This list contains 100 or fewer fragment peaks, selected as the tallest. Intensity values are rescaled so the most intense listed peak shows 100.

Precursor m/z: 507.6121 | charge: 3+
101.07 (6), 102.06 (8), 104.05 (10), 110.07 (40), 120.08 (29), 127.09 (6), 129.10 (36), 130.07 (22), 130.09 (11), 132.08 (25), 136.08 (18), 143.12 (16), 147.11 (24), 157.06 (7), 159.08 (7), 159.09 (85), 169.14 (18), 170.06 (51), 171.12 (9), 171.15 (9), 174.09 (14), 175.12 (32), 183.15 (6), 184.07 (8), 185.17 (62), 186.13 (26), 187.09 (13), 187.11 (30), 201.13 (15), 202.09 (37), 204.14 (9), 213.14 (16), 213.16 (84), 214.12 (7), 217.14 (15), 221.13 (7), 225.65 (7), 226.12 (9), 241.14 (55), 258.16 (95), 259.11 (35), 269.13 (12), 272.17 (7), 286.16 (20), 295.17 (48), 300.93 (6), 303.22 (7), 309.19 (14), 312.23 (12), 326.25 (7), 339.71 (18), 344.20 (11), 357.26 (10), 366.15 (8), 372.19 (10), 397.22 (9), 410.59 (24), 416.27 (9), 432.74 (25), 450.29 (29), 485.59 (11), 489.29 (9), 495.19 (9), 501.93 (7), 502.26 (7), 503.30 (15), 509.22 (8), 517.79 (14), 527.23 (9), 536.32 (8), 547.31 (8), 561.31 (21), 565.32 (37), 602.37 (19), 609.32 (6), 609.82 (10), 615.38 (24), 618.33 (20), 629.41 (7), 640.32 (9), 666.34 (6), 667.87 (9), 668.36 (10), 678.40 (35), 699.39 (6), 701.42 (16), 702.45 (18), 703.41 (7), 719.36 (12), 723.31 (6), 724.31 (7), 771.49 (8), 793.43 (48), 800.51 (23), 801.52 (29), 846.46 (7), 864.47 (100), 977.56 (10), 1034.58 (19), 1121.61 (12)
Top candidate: WVNSGIADLDFKR (prob. 0.90)
Chemical formula: C69H105N19O20; Precursor mass error: +23.7 ppm; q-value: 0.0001; Residues the ladder does not order: none
Assignments:
120.08,Imm-F
159.09,Imm-W
175.12,y1
225.65,y3^2
258.16,a2
259.11,NSG internal
286.16,b2
303.22,y2
339.71,y5^2
372.19,NSGI internal
397.22,y6^2
432.74,y7^2
450.29,y3
501.93,parent-NH3^3
502.26,parent-NH3^3 isotope
517.79,y9^2
527.23,b5-NH3
547.31,y4-H2O
561.31,y10^2
565.32,y4
609.32,y11-H2O^2
609.82,y11-NH3^2
618.33,y11^2
640.32,b6-NH3
667.87,y12^2
668.36,y12^2 isotope
678.40,y5
793.43,y6
846.46,y7-H2O
864.47,y7
977.56,y8
1034.58,y9
1121.61,y10
Apparently also in the isolation window: VIVVVSAIGR, charge 2, m/z 506.84; its peaks: b2 213.16, b3 312.23, y4 416.27, y5 503.30, y6 602.37, y8 800.51

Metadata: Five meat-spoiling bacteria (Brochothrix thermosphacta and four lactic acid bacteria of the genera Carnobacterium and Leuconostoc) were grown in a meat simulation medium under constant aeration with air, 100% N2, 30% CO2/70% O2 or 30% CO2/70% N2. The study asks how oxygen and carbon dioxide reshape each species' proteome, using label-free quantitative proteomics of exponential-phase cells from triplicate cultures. Digest: trypsin. Instrument = Q Exactive HF-X; fragmentation = HCD.